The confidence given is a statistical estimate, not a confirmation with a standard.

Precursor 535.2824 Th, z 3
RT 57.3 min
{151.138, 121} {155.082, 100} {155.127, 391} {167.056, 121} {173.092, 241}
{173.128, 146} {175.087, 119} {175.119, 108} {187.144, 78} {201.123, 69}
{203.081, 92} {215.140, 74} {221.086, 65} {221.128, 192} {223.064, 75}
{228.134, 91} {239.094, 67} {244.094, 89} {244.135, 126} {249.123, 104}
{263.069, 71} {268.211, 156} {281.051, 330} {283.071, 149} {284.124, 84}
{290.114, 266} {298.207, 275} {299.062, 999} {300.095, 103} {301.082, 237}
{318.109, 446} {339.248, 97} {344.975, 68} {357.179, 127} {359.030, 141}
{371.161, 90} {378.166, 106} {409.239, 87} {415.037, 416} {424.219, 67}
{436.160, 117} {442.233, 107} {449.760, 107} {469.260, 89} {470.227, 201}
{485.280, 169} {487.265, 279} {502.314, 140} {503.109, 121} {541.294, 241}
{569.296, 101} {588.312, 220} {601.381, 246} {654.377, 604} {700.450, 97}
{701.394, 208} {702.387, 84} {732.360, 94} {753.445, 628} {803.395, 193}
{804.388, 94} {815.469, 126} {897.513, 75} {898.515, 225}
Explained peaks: y1+ (175.119), y4+ (487.265), y4++ (244.135), y5+ (588.312), y6+ (701.394), y8+ (897.513), b2+ (249.123), b3+ (378.166), b7+ (804.388), y4-H2O+ (469.260), a2+ (221.128)
Peptide matches:
#1 TFEISEPVITPSQR [99%]
Formula: C71H114N18O24 | Precursor error: +0.0 ppm | Explained intensity: 14% | Backbone bonds with an ion: 8 of 13 | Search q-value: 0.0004 | Protein match: Non-structural maintenance of chromosomes element 4 homolog A (NSMCE4A, Q9NXX6) | Protein positions: 366-379 | Organism: Homo sapiens | Neutral mass: 1602.825 Da | Residues whose order the peaks leave open: T1-F2, I4-E6, P11-Q13

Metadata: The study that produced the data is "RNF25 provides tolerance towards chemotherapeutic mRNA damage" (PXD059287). Species of origin: Homo sapiens. Recorded for this sample: strain: HAP1; material: cells; dose: 5 µM; time: 4 hours; extract: diGly (ubiquitin remnant) peptide enrichment. Digested with trypsin. Instrument: Q Exactive Plus; fragmentation: HCD.